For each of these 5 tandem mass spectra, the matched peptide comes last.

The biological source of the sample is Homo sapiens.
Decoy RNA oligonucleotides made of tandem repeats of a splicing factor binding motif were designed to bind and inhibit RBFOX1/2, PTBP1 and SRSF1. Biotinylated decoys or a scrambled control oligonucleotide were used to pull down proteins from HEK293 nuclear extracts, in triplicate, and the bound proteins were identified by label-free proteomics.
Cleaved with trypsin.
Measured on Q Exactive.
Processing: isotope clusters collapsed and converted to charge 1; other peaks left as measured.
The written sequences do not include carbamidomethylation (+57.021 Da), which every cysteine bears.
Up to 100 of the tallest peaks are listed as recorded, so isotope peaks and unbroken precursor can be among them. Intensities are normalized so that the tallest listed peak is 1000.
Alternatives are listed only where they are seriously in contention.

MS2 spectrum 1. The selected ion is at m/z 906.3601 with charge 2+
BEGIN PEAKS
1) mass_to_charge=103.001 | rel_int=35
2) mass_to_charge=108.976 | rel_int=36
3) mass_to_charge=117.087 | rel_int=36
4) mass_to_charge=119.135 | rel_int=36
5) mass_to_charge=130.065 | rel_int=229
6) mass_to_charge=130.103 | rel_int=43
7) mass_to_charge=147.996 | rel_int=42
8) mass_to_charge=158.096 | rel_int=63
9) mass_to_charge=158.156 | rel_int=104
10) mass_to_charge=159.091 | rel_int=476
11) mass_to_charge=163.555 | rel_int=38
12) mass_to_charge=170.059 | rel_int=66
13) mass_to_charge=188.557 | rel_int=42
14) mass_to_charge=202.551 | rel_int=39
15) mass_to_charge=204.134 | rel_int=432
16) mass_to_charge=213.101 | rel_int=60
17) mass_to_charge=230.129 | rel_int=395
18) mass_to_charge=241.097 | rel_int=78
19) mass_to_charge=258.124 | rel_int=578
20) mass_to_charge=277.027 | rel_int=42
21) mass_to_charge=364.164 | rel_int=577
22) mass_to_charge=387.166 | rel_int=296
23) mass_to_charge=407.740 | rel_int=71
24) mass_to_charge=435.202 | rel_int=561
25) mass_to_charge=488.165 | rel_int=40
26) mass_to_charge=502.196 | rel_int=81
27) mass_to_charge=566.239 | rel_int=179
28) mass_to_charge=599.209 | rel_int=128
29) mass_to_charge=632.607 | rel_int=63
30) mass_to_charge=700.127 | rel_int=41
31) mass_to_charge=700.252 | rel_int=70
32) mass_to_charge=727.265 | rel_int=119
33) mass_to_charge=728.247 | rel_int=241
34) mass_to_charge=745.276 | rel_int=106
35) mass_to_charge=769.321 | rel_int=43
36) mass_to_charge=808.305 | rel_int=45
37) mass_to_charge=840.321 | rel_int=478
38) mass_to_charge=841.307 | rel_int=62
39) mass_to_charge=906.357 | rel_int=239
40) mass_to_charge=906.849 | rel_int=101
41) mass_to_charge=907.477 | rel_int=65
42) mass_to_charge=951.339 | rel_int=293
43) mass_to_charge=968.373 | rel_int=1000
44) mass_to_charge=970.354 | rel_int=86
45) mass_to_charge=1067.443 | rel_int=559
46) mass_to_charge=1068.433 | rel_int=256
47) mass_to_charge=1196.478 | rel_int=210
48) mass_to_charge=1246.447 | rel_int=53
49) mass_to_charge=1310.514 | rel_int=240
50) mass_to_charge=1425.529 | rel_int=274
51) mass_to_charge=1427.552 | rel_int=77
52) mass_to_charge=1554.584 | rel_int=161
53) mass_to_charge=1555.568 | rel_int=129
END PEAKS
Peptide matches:
* WAEDNEVQNCMACGK: high
Formula: C72H110N22O27S3 | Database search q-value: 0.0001
Assignments: immonium W at 159.091, y2 at 204.134, a2 at 230.129, b2 at 258.124, y3 at 364.164, b3 at 387.166, y4 at 435.202, int(EDNE) at 488.165, b4 at 502.196, y5 at 566.239, b5-NH3 at 599.209, b6-H2O at 727.265, b6-NH3 at 728.247, b6 at 745.276, y7 at 840.321, precursor++ at 906.357, y8-NH3 at 951.339, y8 at 968.373, y9 at 1067.443, b9-H2O at 1068.433, y10 at 1196.478, y11 at 1310.514, y12 at 1425.529, y13 at 1554.584

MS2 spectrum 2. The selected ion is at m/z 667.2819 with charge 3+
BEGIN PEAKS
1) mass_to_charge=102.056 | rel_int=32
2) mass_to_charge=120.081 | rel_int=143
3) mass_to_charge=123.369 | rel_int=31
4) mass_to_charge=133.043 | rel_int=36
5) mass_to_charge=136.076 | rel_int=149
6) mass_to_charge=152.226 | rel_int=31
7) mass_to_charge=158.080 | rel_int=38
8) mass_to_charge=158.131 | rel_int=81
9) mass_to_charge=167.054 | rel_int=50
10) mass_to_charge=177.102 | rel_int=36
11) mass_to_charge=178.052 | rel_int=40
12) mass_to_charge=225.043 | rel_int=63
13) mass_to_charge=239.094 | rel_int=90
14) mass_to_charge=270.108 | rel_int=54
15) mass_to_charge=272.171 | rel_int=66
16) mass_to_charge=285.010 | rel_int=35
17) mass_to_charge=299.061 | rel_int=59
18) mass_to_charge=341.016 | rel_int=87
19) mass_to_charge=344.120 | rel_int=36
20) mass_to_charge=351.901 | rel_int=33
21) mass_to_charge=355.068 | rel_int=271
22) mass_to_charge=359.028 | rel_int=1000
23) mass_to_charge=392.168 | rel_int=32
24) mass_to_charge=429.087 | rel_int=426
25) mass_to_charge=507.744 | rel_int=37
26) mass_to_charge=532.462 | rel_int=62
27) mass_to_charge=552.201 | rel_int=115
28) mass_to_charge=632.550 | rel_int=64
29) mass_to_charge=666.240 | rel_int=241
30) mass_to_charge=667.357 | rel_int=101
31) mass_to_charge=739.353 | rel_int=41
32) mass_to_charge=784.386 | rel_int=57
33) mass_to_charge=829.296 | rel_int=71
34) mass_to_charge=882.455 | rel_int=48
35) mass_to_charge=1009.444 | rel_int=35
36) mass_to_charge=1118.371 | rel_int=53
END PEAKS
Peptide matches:
* DGPLGETVLECYNCGCR: fairly high
Formula: C80H126N24O30S3 | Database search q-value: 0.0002
Assignments: immonium E at 102.056, immonium C(cam) at 133.043, immonium Y at 136.076, b3 at 270.108, y3 at 392.168, y4 at 552.201, y6 at 829.296, b9 at 882.455, y8 at 1118.371

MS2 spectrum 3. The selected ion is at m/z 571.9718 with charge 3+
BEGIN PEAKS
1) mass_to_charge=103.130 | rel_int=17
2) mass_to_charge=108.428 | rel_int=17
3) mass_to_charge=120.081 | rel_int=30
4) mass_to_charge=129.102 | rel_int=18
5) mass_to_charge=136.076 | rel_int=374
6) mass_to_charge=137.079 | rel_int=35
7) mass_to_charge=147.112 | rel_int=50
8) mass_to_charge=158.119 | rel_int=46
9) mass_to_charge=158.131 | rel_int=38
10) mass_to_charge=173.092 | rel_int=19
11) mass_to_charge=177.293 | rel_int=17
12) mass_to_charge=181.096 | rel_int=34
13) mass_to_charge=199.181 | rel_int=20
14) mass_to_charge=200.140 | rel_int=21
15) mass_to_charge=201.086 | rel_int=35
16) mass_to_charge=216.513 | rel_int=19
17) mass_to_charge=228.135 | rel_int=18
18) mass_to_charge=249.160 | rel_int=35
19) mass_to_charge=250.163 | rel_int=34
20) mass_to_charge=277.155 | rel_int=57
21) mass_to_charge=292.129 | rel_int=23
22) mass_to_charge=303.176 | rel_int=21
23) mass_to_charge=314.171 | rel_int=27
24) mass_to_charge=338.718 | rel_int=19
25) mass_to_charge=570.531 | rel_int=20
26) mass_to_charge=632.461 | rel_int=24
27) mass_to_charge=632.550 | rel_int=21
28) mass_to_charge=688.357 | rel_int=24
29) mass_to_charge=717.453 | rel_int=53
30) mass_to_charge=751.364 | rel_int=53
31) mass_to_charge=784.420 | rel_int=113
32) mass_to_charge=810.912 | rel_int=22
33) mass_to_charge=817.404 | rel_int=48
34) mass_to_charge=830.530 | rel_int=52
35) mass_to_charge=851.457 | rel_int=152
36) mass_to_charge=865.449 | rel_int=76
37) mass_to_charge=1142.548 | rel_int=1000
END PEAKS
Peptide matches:
* KAEALEAAIENLNEAK: fairly high
Formula: C73H124N20O27 | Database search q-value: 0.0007
Assignments: y1-H2O at 129.102, y1 at 147.112, b2 at 200.140, y6 at 688.357, b8 at 784.420, y7 at 817.404

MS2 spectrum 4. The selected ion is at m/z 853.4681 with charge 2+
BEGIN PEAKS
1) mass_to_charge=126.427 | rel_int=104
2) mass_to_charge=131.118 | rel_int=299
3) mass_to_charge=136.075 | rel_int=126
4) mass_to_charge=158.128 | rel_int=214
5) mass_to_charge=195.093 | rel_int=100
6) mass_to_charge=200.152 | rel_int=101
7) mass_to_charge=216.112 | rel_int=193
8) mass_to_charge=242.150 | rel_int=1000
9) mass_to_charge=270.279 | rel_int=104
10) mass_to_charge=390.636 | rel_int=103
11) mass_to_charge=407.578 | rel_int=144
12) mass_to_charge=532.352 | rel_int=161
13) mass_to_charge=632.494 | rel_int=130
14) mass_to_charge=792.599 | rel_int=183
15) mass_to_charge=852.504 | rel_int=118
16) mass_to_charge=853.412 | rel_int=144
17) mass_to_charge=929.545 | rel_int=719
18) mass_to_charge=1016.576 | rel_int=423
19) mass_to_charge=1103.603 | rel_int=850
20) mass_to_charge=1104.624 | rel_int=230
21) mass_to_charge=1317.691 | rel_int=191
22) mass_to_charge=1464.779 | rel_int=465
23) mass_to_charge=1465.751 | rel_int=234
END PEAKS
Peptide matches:
* LQFDVSSPNGILLFR: fairly high
Formula: C79H124N20O22 | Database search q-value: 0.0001
Assignments: b2 at 242.150, y8 at 929.545, y9 at 1016.576, y10 at 1103.603, y12 at 1317.691, y13 at 1464.779

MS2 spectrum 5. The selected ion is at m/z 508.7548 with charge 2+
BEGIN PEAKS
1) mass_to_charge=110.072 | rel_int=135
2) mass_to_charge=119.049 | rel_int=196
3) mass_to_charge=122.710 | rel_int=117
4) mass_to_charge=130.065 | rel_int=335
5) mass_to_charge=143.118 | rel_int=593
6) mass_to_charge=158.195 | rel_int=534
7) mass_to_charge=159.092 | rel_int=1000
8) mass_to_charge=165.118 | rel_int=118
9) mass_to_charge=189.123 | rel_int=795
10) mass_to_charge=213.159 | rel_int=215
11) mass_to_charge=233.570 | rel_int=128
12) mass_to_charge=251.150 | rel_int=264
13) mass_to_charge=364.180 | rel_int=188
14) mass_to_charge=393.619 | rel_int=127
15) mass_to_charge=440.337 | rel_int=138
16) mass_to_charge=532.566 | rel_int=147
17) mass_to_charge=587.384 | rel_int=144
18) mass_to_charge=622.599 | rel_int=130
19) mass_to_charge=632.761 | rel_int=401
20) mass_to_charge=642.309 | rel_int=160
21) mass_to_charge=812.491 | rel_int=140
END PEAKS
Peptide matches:
* HLMPYWGI: fairly high
Formula: C50H69N11O10S | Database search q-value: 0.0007
Assignments: immonium H at 110.072, immonium W at 159.092, y2 at 189.123, b2 at 251.150, b3-H2O at 364.180, b5 at 642.309